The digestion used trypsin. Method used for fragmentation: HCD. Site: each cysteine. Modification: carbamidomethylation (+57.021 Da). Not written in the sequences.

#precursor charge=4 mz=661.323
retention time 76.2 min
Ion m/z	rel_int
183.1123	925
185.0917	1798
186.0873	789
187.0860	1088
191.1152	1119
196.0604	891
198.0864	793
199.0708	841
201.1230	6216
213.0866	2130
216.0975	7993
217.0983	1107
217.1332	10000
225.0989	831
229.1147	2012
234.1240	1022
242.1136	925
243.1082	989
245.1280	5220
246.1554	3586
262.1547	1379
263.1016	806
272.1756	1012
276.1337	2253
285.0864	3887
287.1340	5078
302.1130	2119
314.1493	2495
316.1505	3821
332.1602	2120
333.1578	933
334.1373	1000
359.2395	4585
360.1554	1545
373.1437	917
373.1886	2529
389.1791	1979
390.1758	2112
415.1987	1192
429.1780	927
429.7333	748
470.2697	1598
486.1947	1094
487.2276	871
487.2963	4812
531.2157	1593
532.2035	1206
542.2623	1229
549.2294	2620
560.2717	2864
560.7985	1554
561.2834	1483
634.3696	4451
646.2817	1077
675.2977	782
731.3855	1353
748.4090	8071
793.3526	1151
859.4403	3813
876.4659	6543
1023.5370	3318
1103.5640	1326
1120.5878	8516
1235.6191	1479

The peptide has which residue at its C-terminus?
Arginine (R)

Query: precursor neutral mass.
2641.263 Da [(m/z − 1.00728) × 4].

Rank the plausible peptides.
TNAFDPFSLDLWDPFQNFQLAR [99%]

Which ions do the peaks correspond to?
internal SL-H2O: 183.11
internal DP-CO: 185.09
internal NA: 186.09
b2-H2O: 198.09
b2-NH3: 199.07
internal SL: 201.12
internal DP: 213.09
b2: 216.10
b2 13C: 217.10
internal PF-CO: 217.13
internal QN: 243.11
internal PF: 245.13
y2: 246.16
internal FD: 263.10
internal FQ: 276.13
b3: 287.13
internal WD: 302.11
internal PFS-H2O: 314.15
internal SLD: 316.15
internal PFS: 332.16
internal NAF: 333.16
internal AFD: 334.14
y3: 359.24
internal FDP: 360.16
internal PFQ: 373.19
internal FQN: 390.18
internal DLW: 415.20
y4-NH3: 470.27
internal PFQN: 487.23
y4: 487.30
b5-H2O: 531.22
b5-NH3: 532.20
b5: 549.23
internal PFSLD: 560.27
y9^2: 560.80
y5: 634.37
b6: 646.28
y6-NH3: 731.39
y6: 748.41
b7: 793.35
y7-NH3: 859.44
y7: 876.47
y8: 1023.54
y9-NH3: 1103.56
y9: 1120.59
y10: 1235.62